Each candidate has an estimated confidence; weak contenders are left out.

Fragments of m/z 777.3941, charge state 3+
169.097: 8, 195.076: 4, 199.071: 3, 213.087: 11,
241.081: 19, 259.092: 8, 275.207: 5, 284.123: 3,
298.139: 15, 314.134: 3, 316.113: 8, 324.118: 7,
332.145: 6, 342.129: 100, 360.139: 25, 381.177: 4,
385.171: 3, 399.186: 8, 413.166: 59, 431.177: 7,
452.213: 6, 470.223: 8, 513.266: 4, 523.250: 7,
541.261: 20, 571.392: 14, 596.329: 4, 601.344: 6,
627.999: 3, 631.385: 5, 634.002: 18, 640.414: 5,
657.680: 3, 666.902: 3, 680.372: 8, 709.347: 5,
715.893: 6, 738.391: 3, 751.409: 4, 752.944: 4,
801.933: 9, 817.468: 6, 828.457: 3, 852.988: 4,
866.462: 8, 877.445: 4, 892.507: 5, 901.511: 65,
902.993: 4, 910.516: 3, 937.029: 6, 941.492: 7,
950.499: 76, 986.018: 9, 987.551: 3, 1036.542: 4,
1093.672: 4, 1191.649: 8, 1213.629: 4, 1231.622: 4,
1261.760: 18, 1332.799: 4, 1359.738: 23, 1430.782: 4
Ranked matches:
1. (+42.01)-SETAPAETAAPAPVEKS(+79.97)PAKKK, probability 99%
Modified residues: acetylation on the N-terminus and phosphorylation on S17; Chemical formula: C98H165N26O37P; Precursor mass error: +1.6 ppm; Backbone bonds with an ion: 11 of 21; From protein: Histone H1.5 (H1-5, P43276); Taxon: Mus musculus; Measured neutral mass: 2329.160 Da
Fragment matches:
169.097: 8 = int(AP), 195.076: 4 = unknown, 199.071: 3 = unknown, 213.087: 11 = unknown,
241.081: 19 = b2-H2O+, 259.092: 8 = b2+, 275.207: 5 = y2+, 284.123: 3 = unknown,
298.139: 15 = int(PAE), 314.134: 3 = unknown, 316.113: 8 = unknown, 324.118: 7 = unknown,
332.145: 6 = a3+, 342.129: 100 = b3-H2O+, 360.139: 25 = b3+, 381.177: 4 = unknown,
385.171: 3 = unknown, 399.186: 8 = int(ETAP), 413.166: 59 = b4-H2O+, 431.177: 7 = b4+,
452.213: 6 = unknown, 470.223: 8 = int(PAETA), 513.266: 4 = unknown, 523.250: 7 = unknown,
541.261: 20 = int(PAETAA), 571.392: 14 = y5+, 596.329: 4 = y10++, 601.344: 6 = unknown,
627.999: 3 = unknown, 631.385: 5 = y12-H3PO4++, 634.002: 18 = unknown, 640.414: 5 = y6-H3PO4+,
657.680: 3 = y19+++, 666.902: 3 = y13-H3PO4++, 680.372: 8 = y12++, 709.347: 5 = unknown,
715.893: 6 = y13++, 738.391: 3 = y6+, 751.409: 4 = y14++, 752.944: 4 = y15-H3PO4++,
801.933: 9 = y15++, 817.468: 6 = y16-H3PO4++, 828.457: 3 = unknown, 852.988: 4 = y17-H3PO4++,
866.462: 8 = unknown, 877.445: 4 = unknown, 892.507: 5 = unknown, 901.511: 65 = y18-H3PO4++,
902.993: 4 = unknown, 910.516: 3 = unknown, 937.029: 6 = y19-H3PO4++, 941.492: 7 = y18-H2O++,
950.499: 76 = y18++, 986.018: 9 = y19++, 987.551: 3 = y20-H3PO4++, 1036.542: 4 = y20++,
1093.672: 4 = y10-H3PO4+, 1191.649: 8 = y10+, 1213.629: 4 = unknown, 1231.622: 4 = unknown,
1261.760: 18 = y12-H3PO4+, 1332.799: 4 = y13-H3PO4+, 1359.738: 23 = y12+, 1430.782: 4 = y13+

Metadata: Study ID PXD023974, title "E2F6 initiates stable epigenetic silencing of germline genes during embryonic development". The sample was obtained from Mus musculus. The sample: strain: E14TG2a embryonic stem cells; material: nuclear extract; genotype: control (no tagged E2F6); treatment: anti-HA immunoprecipitation. The instrument used was Q Exactive Plus.